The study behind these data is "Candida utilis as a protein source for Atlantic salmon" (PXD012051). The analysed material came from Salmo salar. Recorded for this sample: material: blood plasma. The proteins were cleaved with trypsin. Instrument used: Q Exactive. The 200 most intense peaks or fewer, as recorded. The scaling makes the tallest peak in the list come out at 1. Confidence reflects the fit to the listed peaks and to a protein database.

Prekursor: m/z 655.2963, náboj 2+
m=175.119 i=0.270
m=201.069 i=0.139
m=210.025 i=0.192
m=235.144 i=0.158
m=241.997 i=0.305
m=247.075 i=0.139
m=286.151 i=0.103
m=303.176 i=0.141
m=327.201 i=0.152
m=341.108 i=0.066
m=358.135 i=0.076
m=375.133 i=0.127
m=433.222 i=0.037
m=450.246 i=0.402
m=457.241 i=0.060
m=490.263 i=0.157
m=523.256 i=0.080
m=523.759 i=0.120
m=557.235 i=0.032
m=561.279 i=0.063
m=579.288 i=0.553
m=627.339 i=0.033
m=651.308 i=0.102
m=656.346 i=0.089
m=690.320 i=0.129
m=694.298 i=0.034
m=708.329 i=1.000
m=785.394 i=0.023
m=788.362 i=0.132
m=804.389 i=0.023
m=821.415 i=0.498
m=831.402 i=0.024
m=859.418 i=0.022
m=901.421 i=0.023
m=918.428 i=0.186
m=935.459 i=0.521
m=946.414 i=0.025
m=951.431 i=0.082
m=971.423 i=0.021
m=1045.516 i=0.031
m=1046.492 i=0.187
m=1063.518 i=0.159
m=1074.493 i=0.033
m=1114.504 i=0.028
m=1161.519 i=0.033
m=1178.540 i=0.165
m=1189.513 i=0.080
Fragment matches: 175.119 is y1 | 303.176 is y2 | 450.246 is y3 | 579.288 is y4 | 708.329 is y5 | 821.415 is y6 | 935.459 is y7 | 1063.518 is y8 | 1178.540 is y9 | 247.075 is b2 | 375.133 is b3 | 286.151 is y2-NH3 | 433.222 is y3-NH3 | 561.279 is y4-H2O | 690.320 is y5-H2O | 804.389 is y6-NH3 | 918.428 is y7-NH3 | 1046.492 is y8-NH3 | 523.256 is y8-H2O++ | 1161.519 is y9-NH3 | 358.135 is internal-DQN
Assignment: MDQNLEEFQR
Match confidence: 99%
Alternatives: nothing close
Calculated monoisotopic mass: 1308.5769 Da; Cleavages seen: 9 of 9; Source protein: Apolipoprotein A-IV (LOC106569632, A0A1S3M1D4); Residues: 189-198